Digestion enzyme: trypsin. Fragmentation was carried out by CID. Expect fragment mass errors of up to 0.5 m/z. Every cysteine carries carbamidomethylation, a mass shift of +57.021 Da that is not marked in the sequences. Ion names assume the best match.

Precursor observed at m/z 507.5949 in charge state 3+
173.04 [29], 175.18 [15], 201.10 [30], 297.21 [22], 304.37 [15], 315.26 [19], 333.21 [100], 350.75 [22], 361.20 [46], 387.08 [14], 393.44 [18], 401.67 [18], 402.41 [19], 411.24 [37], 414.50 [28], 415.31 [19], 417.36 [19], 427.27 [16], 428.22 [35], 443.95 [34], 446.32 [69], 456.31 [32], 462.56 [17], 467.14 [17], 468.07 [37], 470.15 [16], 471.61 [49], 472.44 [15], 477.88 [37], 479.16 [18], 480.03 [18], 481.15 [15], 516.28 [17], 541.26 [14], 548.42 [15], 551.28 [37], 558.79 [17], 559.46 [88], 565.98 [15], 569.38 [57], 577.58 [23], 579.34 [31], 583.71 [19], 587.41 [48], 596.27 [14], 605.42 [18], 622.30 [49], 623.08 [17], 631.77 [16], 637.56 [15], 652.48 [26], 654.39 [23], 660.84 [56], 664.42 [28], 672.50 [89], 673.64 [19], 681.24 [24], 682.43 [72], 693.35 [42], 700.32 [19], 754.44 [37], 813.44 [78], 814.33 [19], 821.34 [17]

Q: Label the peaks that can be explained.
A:
mz,ion
175.18,y1 +R
361.20,y3 +GE
579.34,y5 +AF
693.35,y6 +N
821.34,y7 +Q
411.24,y7^2
468.07,y8^2 +L
660.84,y12^2
201.10,b2 +TV
516.28,b5 +SDL
587.41,b6 +A
700.32,b7 +L
350.75,b7^2
471.61,b9^2 +QN

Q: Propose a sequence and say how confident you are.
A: TVSDLALQNAFGER - 0.99

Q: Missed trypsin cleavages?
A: No.